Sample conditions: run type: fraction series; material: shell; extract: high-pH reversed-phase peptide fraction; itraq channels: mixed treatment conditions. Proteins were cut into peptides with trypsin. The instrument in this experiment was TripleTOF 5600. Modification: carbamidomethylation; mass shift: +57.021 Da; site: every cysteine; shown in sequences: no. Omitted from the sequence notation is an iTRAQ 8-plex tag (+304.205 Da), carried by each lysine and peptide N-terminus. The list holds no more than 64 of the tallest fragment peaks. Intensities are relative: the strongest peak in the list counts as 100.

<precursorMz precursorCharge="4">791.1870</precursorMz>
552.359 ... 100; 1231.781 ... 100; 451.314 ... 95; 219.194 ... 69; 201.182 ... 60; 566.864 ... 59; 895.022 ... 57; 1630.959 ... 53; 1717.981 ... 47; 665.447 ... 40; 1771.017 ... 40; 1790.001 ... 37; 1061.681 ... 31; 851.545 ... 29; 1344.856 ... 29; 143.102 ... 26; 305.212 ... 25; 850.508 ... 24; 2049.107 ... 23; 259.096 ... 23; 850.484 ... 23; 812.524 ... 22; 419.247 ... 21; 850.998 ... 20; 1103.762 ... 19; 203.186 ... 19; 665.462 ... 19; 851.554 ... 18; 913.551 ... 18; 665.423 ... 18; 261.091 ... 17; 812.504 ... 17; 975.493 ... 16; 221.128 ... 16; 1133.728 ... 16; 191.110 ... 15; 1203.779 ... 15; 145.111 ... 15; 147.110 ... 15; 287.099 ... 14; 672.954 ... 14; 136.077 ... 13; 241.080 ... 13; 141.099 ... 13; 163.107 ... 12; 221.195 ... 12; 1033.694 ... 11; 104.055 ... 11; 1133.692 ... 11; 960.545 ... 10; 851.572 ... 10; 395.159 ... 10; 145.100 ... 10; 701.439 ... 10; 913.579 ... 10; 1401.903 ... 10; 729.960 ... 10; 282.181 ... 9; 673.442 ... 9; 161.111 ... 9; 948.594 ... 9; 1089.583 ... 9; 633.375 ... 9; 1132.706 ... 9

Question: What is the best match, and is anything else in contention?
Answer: NKPLAVIGGGDSAMEEATFLTK 99%

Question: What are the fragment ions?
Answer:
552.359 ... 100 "y2"; 1231.781 ... 100 "b6"; 451.314 ... 95 "y1"; 219.194 ... 69 "?"; 201.182 ... 60 "?"; 566.864 ... 59 "b5²⁺"; 895.022 ... 57 "b13²⁺"; 1630.959 ... 53 "b11"; 1717.981 ... 47 "b12"; 665.447 ... 40 "y3"; 1771.017 ... 40 "b13-H2O"; 1790.001 ... 37 "?"; 1061.681 ... 31 "b4"; 851.545 ... 29 "?"; 1344.856 ... 29 "b7"; 143.102 ... 26 "?"; 305.212 ... 25 "whole tag"; 850.508 ... 24 "b12-H2O²⁺"; 2049.107 ... 23 "b15"; 259.096 ... 23 "?"; 850.484 ... 23 "?"; 812.524 ... 22 "y4"; 419.247 ... 21 "b1"; 850.998 ... 20 "b12-NH3²⁺"; 1103.762 ... 19 "?"; 203.186 ... 19 "?"; 665.462 ... 19 "?"; 851.554 ... 18 "b2"; 913.551 ... 18 "?"; 665.423 ... 18 "?"; 261.091 ... 17 "?"; 812.504 ... 17 "?"; 975.493 ... 16 "?"; 221.128 ... 16 "?"; 1133.728 ... 16 "?"; 191.110 ... 15 "?"; 1203.779 ... 15 "?"; 145.111 ... 15 "?"; 147.110 ... 15 "?"; 287.099 ... 14 "internal GGGD"; 672.954 ... 14 "b7²⁺"; 136.077 ... 13 "?"; 241.080 ... 13 "?"; 141.099 ... 13 "?"; 163.107 ... 12 "?"; 221.195 ... 12 "?"; 1033.694 ... 11 "a4"; 104.055 ... 11 "imm. M"; 1133.692 ... 11 "?"; 960.545 ... 10 "b14²⁺"; 851.572 ... 10 "?"; 395.159 ... 10 "?"; 145.100 ... 10 "?"; 701.439 ... 10 "b8²⁺"; 913.579 ... 10 "y5"; 1401.903 ... 10 "b8"; 729.960 ... 10 "b9²⁺"; 282.181 ... 9 "internal PLA"; 673.442 ... 9 "?"; 161.111 ... 9 "?"; 948.594 ... 9 "b3"; 1089.583 ... 9 "b16²⁺"; 633.375 ... 9 "?"; 1132.706 ... 9 "b5"

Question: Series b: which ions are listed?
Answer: b1, b2, b3, b4, b5, b6, b7, b8, b9, b11, b12, b13, b14, b15 and b16.

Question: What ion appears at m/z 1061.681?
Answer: That peak, m/z 1061.681, is b4: the first 4 residues (NKPL), charge 1+.

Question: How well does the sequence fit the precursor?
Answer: Against the calculated m/z of 791.1965, the error is -12.0 ppm.

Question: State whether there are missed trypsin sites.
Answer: No missed sites.